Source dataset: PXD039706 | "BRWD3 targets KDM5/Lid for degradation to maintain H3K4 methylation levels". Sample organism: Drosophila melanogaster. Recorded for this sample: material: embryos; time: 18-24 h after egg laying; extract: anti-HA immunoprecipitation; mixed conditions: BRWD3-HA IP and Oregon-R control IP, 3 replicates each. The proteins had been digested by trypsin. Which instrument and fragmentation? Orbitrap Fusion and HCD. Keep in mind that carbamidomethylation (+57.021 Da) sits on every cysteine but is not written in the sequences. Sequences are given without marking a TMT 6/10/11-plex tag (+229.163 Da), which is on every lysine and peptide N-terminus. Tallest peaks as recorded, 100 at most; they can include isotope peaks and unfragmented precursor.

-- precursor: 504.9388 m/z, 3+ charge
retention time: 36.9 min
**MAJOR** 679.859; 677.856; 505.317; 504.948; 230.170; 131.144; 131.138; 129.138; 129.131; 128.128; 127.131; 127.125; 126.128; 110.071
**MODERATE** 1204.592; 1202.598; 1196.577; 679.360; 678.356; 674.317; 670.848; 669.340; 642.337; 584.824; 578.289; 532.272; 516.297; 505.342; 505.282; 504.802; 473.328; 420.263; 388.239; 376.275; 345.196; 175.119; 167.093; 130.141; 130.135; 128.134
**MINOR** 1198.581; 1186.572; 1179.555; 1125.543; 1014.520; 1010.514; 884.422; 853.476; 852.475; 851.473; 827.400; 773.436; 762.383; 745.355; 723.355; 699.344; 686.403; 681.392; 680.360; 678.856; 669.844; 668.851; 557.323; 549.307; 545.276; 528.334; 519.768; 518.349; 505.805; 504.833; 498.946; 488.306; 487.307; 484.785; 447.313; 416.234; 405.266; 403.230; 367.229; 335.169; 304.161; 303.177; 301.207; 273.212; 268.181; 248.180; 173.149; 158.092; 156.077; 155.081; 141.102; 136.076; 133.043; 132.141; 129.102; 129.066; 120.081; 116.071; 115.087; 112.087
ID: ASQLGSAHEVQ(deam)R, 99%
PTMs: deamidation on Q11
Chemical formula: C60[13C]4H106N19[15N]O22
Calculated mass: 1511.7895 Da
Precursor error: +3.3 ppm
Intensity explained: 51%
Bond coverage: 11 of 11
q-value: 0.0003
Protein match: Spectrin alpha chain (alpha-Spec, P13395)
Location: 1174-1185
Protein's organism: Drosophila melanogaster
Neutral mass: 1511.795 Da
Order not fixed by the main ion series: none
Identified fragments:
| m/z | ion |
|---|---|
| 175.119 | y1 |
| 304.161 | y2 |
| 403.230 | y3 |
| 532.272 | y4 |
| 335.169 | y5++ |
| 827.400 | y7 |
| 884.422 | y8 |
| 301.207 | b1 |
| 388.239 | b2 |
| 516.297 | b3 |
| 686.403 | b5 |
| 773.436 | b6 |
| 158.092 | y1-NH3 |
| 273.212 | a1 |
| 488.306 | a3 |
| 110.071 | imm(H) |
| 112.087 | imm(R-NH3) |
| 230.170 | intact tag |
| 126.128 | reporter ion |
| 127.125 | reporter ion |
| 127.131 | reporter ion |
| 128.128 | reporter ion |
| 128.134 | reporter ion |
| 129.131 | reporter ion |
| 129.138 | reporter ion |
| 130.135 | reporter ion |
| 130.141 | reporter ion |
| 131.138 | reporter ion |
| 131.144 | reporter ion |
| 132.141 | reporter ion isotope |